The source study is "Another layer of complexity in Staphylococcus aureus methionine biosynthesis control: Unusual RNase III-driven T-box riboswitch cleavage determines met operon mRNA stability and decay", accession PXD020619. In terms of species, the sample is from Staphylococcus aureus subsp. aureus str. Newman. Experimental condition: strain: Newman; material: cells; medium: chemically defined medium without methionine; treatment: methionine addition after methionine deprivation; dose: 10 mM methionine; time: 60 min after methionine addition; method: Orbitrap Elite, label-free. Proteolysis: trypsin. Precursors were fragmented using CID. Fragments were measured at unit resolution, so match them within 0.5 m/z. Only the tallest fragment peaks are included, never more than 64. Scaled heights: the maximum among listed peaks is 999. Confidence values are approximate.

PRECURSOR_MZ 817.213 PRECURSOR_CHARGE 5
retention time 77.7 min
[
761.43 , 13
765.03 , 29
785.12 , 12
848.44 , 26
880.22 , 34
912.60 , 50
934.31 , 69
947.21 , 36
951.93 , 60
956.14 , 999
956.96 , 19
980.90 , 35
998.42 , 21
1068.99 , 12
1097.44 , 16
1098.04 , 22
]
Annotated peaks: 956.14 = y8; 880.22 = b8; 956.96 = y8 iso1
Peptide: YVSSEQVSEEEINHEREVLKQQALNEGKPENIVEK, possible, 60%; alternatively other, possible, 40%